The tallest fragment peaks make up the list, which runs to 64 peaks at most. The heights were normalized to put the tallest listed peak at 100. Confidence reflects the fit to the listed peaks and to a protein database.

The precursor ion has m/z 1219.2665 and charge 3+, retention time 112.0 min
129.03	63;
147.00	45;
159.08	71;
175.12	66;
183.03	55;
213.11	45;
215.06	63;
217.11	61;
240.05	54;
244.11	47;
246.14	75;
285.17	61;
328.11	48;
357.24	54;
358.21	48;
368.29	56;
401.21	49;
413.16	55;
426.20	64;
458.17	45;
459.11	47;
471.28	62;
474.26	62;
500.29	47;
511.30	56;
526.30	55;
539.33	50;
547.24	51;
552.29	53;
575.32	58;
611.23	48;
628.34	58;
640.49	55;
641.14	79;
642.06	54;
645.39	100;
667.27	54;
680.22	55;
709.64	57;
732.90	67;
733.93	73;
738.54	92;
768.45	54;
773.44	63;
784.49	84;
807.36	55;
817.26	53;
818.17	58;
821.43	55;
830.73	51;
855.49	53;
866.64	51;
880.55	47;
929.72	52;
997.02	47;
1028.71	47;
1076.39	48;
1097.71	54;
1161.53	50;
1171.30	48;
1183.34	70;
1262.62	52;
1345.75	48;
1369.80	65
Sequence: MLIGSHVDNTDPLAAAAADGADVVQFFLGNPQSWK
P(correct): 90%
PTMs: none | Molecular formula: C163H247N43O51S | Cleavages seen: 7 of 34 | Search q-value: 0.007 | From protein: Endonuclease IV (MSMEG_1383, A0QS81) | Taxon: Mycolicibacterium smegmatis | Precursor neutral mass: 3654.778 Da
Matched peaks:
147.00 y1
645.39 y5
929.72 y8
1076.39 y9
738.54 b7
732.90 b14^2+
768.45 b15^2+
217.11 a2
159.08 imm(W)

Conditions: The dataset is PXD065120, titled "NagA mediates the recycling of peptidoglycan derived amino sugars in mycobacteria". Organism(s): Mycolicibacterium smegmatis. The sample: material: whole cells; medium: Middlebrook 7H9; time: mid-exponential phase (OD600 0.8); genotype: wild type. enzyme=trypsin. The mass spectrometer used for acquisition was Orbitrap Fusion. Fragment masses are of low resolution, good to about 0.5 m/z.